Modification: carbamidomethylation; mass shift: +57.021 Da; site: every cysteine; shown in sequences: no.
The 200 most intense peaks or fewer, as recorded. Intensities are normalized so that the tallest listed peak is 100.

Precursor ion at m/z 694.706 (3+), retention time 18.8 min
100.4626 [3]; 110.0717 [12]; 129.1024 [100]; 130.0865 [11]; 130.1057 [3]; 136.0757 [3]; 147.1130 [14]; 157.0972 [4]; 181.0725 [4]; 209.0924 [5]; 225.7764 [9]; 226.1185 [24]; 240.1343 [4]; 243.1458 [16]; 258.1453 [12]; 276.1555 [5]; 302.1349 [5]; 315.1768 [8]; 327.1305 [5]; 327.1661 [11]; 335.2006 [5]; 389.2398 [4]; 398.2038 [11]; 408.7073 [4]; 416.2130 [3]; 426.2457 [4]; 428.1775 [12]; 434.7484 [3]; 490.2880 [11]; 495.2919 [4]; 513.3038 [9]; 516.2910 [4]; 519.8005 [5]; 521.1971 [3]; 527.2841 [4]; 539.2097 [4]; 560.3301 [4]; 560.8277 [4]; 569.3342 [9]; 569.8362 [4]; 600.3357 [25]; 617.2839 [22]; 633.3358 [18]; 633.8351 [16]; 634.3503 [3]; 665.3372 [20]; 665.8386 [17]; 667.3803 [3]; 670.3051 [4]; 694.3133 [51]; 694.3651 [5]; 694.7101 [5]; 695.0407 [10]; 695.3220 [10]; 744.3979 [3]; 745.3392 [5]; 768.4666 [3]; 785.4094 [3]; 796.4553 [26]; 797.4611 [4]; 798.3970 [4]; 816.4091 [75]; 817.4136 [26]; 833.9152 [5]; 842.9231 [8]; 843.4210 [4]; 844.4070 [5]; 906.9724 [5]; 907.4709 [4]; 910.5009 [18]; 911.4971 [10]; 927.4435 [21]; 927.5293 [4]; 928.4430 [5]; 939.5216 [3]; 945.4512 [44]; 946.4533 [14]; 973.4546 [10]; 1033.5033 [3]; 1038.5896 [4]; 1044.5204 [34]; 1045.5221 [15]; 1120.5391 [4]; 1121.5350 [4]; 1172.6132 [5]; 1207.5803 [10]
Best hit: VGIKDSPVNKVEPNDTLEK (99%)
Modified residues: none | Chemical formula: C90H152N24O32 | Theoretical neutral mass: 2081.1004 Da | Intensity explained: 66% | Bonds covered: 14 of 18 | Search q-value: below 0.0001 | Protein match: Ceramide synthase 5 (Cers5, Q9D6K9) | Order not fixed by the main ion series: V1-G2, P7-V8, P13-D15
Fragment annotation: 129.1024 -> a2, 130.0865 -> y1-NH3, 130.1057 -> a2 13C, 147.1130 -> y1, 157.0972 -> b2, 243.1458 -> internal-NK, 258.1453 -> y2-H2O, 276.1555 -> y2, 327.1305 -> internal-PND, 389.2398 -> y3, 398.2038 -> internal-SPVN, 408.7073 -> y7++, 428.1775 -> internal-PNDT, 490.2880 -> y4, 495.2919 -> b5-H2O, 513.3038 -> b5, 519.8005 -> b10++, 560.3301 -> b11-H2O++, 560.8277 -> b11-H2O++ 13C, 569.3342 -> b11++, 569.8362 -> b11++ 13C, 600.3357 -> b6, 667.3803 -> internal-PVNKVE, 670.3051 -> internal-PNDTLE, 694.7101 -> prec+++, 695.0407 -> prec+++ 13C, 768.4666 -> a8, 785.4094 -> y14++, 796.4553 -> b8, 797.4611 -> b8 13C, 798.3970 -> y7-H2O, 816.4091 -> y7, 817.4136 -> y7 13C, 833.9152 -> y15-H2O++, 842.9231 -> y15++, 843.4210 -> y15++ 13C, 906.9724 -> y16++, 907.4709 -> y16++ 13C, 910.5009 -> b9, 911.4971 -> b9 13C, 927.4435 -> y8-H2O, 928.4430 -> y8-H2O 13C, 945.4512 -> y8, 946.4533 -> y8 13C, 1038.5896 -> b10, 1044.5204 -> y9, 1045.5221 -> y9 13C, 1172.6132 -> y10

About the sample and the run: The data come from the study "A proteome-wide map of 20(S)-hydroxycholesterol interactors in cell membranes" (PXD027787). The sample comes from Mus musculus. A biotinylated, photoreactive chemoproteomics probe mimicking the osteogenic oxysterol 20(S)-hydroxycholesterol was used to map its protein interactors in membranes of living mouse fibroblasts. Probe pulldowns with competition by 20(S)-hydroxycholesterol and related sterols were quantified by TMT multiplexing or label-free analysis. The sample: strain: NIH3T3; material: cell lysate; extract: biotinylated 20(S)-hydroxycholesterol probe pulldown. Enzyme: trypsin. Fragmentation = HCD.